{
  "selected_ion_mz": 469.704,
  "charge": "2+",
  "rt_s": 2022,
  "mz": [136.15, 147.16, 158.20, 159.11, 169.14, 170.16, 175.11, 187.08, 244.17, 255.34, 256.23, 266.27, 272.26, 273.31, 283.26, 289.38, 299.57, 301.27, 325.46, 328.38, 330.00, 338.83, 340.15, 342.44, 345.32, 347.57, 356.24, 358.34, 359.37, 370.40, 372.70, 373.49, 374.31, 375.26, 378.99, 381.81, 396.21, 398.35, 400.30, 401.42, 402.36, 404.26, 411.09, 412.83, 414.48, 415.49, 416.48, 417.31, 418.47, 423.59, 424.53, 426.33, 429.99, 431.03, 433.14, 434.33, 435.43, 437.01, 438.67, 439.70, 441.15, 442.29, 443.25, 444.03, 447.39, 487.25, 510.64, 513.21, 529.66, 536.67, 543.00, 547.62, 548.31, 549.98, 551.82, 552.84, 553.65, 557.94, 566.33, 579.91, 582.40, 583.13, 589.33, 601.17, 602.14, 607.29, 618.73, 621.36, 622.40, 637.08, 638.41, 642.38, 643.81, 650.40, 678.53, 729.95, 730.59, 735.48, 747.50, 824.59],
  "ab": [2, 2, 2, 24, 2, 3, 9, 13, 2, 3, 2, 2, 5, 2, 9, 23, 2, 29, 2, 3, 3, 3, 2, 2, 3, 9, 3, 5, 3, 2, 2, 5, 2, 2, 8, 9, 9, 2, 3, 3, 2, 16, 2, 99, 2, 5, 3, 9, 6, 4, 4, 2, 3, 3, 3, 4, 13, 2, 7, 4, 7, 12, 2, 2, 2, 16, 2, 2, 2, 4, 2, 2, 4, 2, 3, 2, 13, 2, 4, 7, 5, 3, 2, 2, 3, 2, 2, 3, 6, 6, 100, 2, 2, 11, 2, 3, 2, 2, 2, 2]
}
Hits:
#1 GGWWYNR, 0.99
Mods: none
Molecular formula: C45H55N13O10
Intensity explained: 51%
Cleavages seen: 5 of 6
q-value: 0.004
Source protein: Fibrinogen beta chain (FGB, P02675)
Location: 430-436
Taxon: Homo sapiens
Observed mass: 937.393 Da
Stretches of unproven order: none
Fragment assignments: 175.11 -> y1; 289.38 -> y2; 638.41 -> y4; 412.83 -> y5^2+; 301.27 -> b3; 487.25 -> b4; 650.40 -> b5; 158.20 -> y1-NH3; 272.26 -> y2-NH3; 434.33 -> y3-H2O; 621.36 -> y4-NH3; 283.26 -> b3-H2O; 159.11 -> immonium W

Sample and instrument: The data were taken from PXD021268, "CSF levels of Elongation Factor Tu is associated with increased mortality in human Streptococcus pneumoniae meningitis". Sample organism: Homo sapiens. Experimental condition: material: cerebrospinal fluid; clinical group: pneumococcal meningitis; time: hospital admission, before antibiotics. The proteins were cleaved with trypsin. Mass spectrometer LTQ Orbitrap, fragmentation CID. Low-resolution MS/MS; allow 0.5 m/z on fragment masses.